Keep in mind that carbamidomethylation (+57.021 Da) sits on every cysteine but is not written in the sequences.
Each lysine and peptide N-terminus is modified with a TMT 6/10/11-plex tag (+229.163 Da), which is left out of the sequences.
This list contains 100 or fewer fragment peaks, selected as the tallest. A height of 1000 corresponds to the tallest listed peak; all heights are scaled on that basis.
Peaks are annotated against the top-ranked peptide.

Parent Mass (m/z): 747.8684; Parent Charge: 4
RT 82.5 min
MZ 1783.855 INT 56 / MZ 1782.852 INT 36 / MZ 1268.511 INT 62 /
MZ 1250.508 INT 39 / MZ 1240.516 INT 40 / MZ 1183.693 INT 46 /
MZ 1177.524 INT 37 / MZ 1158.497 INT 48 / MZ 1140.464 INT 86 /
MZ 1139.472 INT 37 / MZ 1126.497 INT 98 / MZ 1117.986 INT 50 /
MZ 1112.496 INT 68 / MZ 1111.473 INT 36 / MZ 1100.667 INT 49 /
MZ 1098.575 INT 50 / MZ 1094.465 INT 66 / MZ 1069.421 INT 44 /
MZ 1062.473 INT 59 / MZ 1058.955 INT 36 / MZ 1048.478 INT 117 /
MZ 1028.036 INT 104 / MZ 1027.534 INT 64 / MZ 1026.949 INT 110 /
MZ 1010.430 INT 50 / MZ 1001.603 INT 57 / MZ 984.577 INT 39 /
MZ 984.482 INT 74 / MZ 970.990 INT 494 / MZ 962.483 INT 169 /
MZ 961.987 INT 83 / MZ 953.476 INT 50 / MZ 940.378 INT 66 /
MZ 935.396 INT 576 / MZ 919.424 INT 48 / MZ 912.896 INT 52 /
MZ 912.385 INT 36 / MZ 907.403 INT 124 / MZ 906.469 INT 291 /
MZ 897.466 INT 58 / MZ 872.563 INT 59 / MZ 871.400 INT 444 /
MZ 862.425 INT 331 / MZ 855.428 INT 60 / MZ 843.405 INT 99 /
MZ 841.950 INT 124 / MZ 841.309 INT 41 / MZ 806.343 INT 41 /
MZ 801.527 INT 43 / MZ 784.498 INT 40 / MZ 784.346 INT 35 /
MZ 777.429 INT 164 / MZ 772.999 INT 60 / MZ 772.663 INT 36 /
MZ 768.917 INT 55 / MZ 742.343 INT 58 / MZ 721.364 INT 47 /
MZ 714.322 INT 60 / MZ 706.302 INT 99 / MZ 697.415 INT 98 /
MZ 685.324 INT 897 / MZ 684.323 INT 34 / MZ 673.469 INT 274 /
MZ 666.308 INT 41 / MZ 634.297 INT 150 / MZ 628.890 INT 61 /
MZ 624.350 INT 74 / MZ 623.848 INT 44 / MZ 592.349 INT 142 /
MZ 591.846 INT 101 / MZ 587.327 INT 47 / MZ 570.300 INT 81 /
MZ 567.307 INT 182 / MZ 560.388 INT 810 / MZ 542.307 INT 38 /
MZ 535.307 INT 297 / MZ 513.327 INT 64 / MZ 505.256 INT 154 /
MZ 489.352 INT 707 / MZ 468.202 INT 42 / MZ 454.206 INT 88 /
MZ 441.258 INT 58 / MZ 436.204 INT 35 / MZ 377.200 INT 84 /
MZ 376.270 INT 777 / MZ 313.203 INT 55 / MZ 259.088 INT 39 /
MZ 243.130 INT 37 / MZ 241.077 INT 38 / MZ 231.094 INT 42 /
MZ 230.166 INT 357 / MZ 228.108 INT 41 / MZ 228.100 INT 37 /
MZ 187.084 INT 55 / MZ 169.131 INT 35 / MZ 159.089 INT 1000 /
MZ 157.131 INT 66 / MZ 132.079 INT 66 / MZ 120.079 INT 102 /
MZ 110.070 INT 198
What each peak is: 110.070 imm(H); 159.089 imm(W); 230.166 cleaved tag; 231.094 internal EE-CO; 241.077 internal EE-H2O; 243.130 internal IE; 259.088 internal EE; 376.270 y1+; 377.200 b1+; 441.258 b2-CH4SO+; 489.352 y2+; 505.256 b2+; 560.388 y3+; 570.300 b3-CH4SO+; 628.890 y9++; 634.297 b3+; 673.469 y4+; 685.324 b4-CH4SO+; 697.415 y10++; 706.302 b14+++; 768.917 y11-NH3++; 772.663 b16+++; 772.999 b16+++ iso1; 777.429 y11++; 784.498 y5-NH3+; 801.527 y5+; 841.950 y12++; 871.400 b5-CH4SO+; 872.563 y6+; 897.466 y13-H2O++; 906.469 y13++; 907.403 a5+; 935.396 b5+; 961.987 y14-H2O++; 962.483 y14-NH3++; 970.990 y14++; 984.482 b6-CH4SO+; 984.577 y7-NH3+; 1001.603 y7+; 1027.534 y15++; 1028.036 y15++ iso1; 1048.478 b6+; 1058.955 b14++; 1094.465 b15++; 1100.667 y8+; 1158.497 b16++; 1177.524 b7+
Best hit: M(ox)QEDWIEEECHRVEAQLALK 0.99
Precursor error: -14.8 ppm; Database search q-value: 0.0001; Neutral mass: 2987.444 Da; Order not fixed by the main ion series: D4-W5

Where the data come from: Organism of origin: Mus musculus. Recorded for this sample: run type: fraction series; material: striatum; mixed conditions: vehicle + L-dopa and sitagliptin + L-dopa; fraction: fraction 01. Protease: trypsin. Instrument: Orbitrap Exploris 240 (fragmentation by HCD).